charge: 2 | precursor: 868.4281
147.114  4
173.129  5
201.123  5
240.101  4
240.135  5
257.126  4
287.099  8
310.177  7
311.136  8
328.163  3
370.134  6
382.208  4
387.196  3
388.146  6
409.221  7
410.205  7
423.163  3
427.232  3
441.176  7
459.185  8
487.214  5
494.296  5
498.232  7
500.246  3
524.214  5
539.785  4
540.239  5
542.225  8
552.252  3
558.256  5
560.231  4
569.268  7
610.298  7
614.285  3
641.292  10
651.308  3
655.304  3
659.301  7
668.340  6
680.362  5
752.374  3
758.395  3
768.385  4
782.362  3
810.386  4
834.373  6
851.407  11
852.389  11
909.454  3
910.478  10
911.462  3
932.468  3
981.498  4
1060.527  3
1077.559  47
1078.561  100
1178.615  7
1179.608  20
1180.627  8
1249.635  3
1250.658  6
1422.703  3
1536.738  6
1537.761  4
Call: VTGGGDATPAGTAGEALYK [0.99]
Molecular formula: C74H118N20O28 | Calculated monoisotopic mass: 1734.8424 Da | Precursor error: -0.5 ppm | Bonds covered: 9 of 18 | Protein's organism: Aspergillus oryzae
Marked peaks:
147.114  4 y1
173.129  5 a2
201.123  5 b2
240.101  4 ?
240.135  5 b3-H2O
257.126  4 ?
287.099  8 GGGD internal
310.177  7 y2
311.136  8 ?
328.163  3 ?
370.134  6 ?
382.208  4 ?
387.196  3 ?
388.146  6 ?
409.221  7 ?
410.205  7 ?
423.163  3 ?
427.232  3 ?
441.176  7 ?
459.185  8 ?
487.214  5 b6
494.296  5 y4
498.232  7 ?
500.246  3 ?
524.214  5 ?
539.785  4 ?
540.239  5 b7-H2O
542.225  8 ?
552.252  3 ?
558.256  5 b7
560.231  4 ?
569.268  7 ?
610.298  7 ?
614.285  3 ?
641.292  10 b8-H2O
651.308  3 ?
655.304  3 ?
659.301  7 b8
668.340  6 ?
680.362  5 y6
752.374  3 ?
758.395  3 ?
768.385  4 y17++
782.362  3 ?
810.386  4 y18-NH3++
834.373  6 ?
851.407  11 ?
852.389  11 ?
909.454  3 y9
910.478  10 ?
911.462  3 ?
932.468  3 ?
981.498  4 ?
1060.527  3 y11-NH3
1077.559  47 y11
1078.561  100 ?
1178.615  7 y12
1179.608  20 ?
1180.627  8 ?
1249.635  3 y13
1250.658  6 ?
1422.703  3 ?
1536.738  6 ?
1537.761  4 ?

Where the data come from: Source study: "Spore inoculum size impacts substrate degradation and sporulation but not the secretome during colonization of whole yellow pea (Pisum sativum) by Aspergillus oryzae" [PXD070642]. Species in the dataset: Lathyrus oleraceus and Aspergillus oryzae RIB40. The sample: material: aqueous extract of colonized pea; time: 7 days; medium: whole yellow pea (solid-state fermentation). Peptides were generated by digestion with trypsin. MS instrument: Orbitrap Exploris 480.